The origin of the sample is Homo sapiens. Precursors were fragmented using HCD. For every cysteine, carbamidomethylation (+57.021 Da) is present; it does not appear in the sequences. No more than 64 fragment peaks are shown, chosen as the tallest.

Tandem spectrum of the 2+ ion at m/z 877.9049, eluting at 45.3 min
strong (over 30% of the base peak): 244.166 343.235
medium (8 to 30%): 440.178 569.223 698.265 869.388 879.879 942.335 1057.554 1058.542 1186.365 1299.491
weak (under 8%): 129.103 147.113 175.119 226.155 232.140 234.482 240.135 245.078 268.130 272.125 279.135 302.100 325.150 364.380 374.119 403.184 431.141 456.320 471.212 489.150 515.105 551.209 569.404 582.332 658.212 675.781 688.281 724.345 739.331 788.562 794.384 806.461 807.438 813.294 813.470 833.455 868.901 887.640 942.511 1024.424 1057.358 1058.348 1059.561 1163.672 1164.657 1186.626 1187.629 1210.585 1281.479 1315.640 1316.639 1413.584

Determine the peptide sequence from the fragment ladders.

For the precursor at m/z 877.9049 in charge state 2+, the neutral mass is 1753.795 Da.

Series: y; read from: C-terminus; start: water plus a proton (19.018):
y1 147.113: +128.095 = K
y2 244.166: +97.053 = P
y3 343.235: +99.069 = V
y4 456.320: +113.085 = L/I
y5 569.404: +113.084 = L/I
y7 813.470: +244.066 = a mass that would fit D + E
y8 942.511: +129.041 = E
y9 1057.554: +115.043 = D
y11 1315.640: +258.086 = a mass that would fit E + E
End of the y ladder to MH+: 439.16 = a gap, not read here

b series, N-terminal residue first, counted from a proton (1.007):
b? 268.130: +267.123 = a gap, not read here
b? 325.150: +57.020 = G
b? 440.178: +115.028 = D
b? 569.223: +129.045 = E
b? 698.265: +129.042 = E
b? 813.294: +115.029 = D
b? 942.335: +129.041 = E
b? 1057.358: +115.023 = D
b? 1299.491: +242.133 = a mass that would fit E + L/I, or K + N

Across the two ladders, b 1057.358 to the complement of y 569.404: 129.05 = E

Sequence with mass gaps: {267.123}GDEEDEDELLVPK. I and L are not distinguished.

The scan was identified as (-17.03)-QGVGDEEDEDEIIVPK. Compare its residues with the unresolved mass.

The gap of 267.123 is (-17.03)-QGV, calculated 267.122.
Whole peptide: calculated 1753.789 Da, measured 1753.795.

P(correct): 99%
Fragment assignments: 147.113 [y1+], 244.166 [y2+], 343.235 [y3+], 456.320 [y4+], 569.404 [y5+], 813.470 [y7+], 942.511 [y8+], 1057.554 [y9+], 1315.640 [y11+], 268.130 [b3+], 325.150 [b4+], 440.178 [b5+], 569.223 [b6+], 698.265 [b7+], 813.294 [b8+], 942.335 [b9+], 1057.358 [b10+], 1299.491 [b12+], 129.103 [y1-H2O+], 226.155 [y2-H2O+], 551.209 [b6-H2O+], 1281.479 [b12-H2O+], 240.135 [a3+], 868.901 [parent-H2O++], 869.388 [parent-NH3++], 245.078 [int(DE)], 272.125 [int(VGD)], 302.100 [int(GDE)], 374.119 [int(DEE)], 431.141 [int(GDEE)], 489.150 [int(DEED)]